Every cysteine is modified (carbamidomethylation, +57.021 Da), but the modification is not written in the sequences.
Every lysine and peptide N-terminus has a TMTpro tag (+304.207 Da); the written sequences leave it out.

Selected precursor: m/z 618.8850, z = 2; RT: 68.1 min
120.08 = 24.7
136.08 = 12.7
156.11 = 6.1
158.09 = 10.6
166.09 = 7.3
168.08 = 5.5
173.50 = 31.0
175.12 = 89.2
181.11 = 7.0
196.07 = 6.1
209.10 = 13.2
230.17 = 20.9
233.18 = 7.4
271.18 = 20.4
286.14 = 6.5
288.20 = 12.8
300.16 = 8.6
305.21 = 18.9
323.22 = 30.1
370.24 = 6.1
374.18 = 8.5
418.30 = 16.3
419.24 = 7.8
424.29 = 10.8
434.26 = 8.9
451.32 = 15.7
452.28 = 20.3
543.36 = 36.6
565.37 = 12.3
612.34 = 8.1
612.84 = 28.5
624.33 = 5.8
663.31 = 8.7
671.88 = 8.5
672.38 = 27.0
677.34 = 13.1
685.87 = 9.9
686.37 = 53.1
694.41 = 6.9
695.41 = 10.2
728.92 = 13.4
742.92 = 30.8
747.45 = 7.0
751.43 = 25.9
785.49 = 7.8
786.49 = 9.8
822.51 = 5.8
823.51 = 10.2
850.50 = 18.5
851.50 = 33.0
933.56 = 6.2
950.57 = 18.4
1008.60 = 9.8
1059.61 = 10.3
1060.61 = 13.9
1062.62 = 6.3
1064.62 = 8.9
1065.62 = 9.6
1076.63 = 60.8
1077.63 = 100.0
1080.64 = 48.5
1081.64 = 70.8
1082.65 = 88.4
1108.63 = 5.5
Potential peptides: {"FIEGVVLR": "99%"}
Mods: only the fixed ones
Chemical formula: C52[13C]7H98N12[15N]2O14
Calculated mass: 1235.7562 Da
Precursor mass error: -0.6 ppm
Bond coverage: 7 of 7
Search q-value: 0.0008
Taxon: Rattus norvegicus
Precursor neutral mass: 1235.755 Da
Residues the ladder does not order: none
Fragment ions:
120.08 → imm F
158.09 → y1-NH3
175.12 → y1
271.18 → y2-NH3
286.14 → int(EGV)
288.20 → y2
300.16 → int(IEG)
305.21 → cleaved tag
370.24 → y3-NH3
424.29 → a1
452.28 → b1
543.36 → y5
565.37 → b2
694.41 → b3
751.43 → b4
785.49 → y7
822.51 → a5
850.50 → b5

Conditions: The sample was obtained from Rattus norvegicus. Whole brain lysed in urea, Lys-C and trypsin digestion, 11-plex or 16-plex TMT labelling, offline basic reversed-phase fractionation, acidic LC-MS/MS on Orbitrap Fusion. Sample conditions: material: whole brain. Proteins were cut into peptides with trypsin. The fragmentation method was HCD, and the measurements were made on Orbitrap Fusion.